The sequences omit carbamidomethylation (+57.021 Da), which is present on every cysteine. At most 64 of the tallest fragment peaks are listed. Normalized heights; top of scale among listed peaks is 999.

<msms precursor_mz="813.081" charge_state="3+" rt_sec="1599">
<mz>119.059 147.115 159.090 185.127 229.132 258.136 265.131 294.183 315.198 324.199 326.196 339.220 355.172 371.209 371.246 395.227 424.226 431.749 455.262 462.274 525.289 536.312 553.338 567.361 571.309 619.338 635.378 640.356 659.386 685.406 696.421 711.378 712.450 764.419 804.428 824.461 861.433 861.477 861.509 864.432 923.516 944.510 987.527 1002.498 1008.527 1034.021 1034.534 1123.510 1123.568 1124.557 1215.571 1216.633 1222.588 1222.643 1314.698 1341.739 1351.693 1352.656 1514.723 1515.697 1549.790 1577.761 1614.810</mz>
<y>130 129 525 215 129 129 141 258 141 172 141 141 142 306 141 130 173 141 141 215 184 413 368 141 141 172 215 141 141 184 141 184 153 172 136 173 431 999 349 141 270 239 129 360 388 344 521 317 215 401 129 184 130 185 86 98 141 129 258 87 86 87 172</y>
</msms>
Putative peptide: LAWPVGSIVYEVDM(ox)PEVIEFK
ID confidence: 99%
Chemical formula: C115H173N23O33S; Matched intensity: 40%; Cleavages seen: 14 of 20; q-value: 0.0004; Measured neutral mass: 2436.221 Da; Stretches of unproven order: L1-A2, P4-S7, Y10-E11, I18-E19
Marked peaks: 147.115 -> y1, 294.183 -> y2, 536.312 -> y4, 635.378 -> y5, 764.419 -> y6, 861.477 -> y7, 1008.527 -> y8, 1222.588 -> y10, 1514.723 -> y12, 1034.021 -> y18(2+), 185.127 -> b2, 371.209 -> b3, 711.378 -> b7, 824.461 -> b8, 1314.698 -> b12, 944.510 -> y8-CH4SO, 1549.790 -> y13-CH4SO, 553.338 -> int PVGSIV, 159.090 -> imm(W)

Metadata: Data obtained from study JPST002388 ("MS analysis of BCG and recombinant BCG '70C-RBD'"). Experimental condition: organism: Mycobacterium bovis BCG; medium: Sauton medium; extract: SDS-PAGE gel band, in-gel trypsin digest. Protease used: trypsin. For these measurements the instrument was TripleTOF 5600.